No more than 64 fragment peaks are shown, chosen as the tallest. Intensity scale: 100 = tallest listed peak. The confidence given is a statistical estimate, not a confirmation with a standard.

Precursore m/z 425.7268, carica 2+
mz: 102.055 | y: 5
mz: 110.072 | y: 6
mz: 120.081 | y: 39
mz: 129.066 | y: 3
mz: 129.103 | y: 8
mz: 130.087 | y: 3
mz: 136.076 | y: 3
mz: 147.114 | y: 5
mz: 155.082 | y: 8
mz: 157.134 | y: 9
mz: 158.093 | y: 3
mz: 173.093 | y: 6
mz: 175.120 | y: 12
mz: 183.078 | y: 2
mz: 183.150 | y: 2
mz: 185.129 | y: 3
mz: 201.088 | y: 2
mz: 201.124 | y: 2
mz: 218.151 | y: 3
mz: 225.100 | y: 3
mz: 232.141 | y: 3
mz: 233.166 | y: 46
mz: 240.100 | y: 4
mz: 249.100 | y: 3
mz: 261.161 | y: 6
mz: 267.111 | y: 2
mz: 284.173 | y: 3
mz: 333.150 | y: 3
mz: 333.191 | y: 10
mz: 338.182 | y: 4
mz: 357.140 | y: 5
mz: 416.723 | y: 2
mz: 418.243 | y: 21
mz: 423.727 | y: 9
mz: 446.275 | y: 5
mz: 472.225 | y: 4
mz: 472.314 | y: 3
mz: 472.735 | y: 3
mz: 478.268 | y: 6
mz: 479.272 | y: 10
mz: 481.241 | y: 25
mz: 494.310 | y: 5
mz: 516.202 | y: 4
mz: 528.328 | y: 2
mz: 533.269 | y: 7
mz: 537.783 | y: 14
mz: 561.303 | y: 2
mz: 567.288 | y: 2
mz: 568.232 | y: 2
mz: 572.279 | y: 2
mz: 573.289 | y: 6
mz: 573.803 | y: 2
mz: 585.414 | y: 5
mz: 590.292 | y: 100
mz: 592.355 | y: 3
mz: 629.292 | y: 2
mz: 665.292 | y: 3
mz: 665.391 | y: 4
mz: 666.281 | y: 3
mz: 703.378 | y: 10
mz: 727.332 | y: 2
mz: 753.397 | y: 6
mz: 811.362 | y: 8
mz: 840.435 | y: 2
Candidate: PGSDPIHK
Probability: 65%
Observed mass: 849.439 Da
Assigned peaks: 110.072: H immonium; 129.103: y1-H2O; 130.087: y1-NH3; 147.114: y1; 155.082: b2; 284.173: y2; 357.140: b4; 416.723: prec-H2O++; 494.310: y4; 753.397: y7

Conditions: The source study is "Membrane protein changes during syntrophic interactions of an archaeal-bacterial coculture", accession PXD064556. Organisms in this study: Nitratidesulfovibrio vulgaris str. Hildenborough and Methanococcus maripaludis S2. Recorded for this sample: material: whole cells; medium: CCMA medium, anaerobic, 37 °C; time: stationary phase. Protease used: trypsin. MS/MS on Orbitrap Exploris 480, fragmentation by HCD.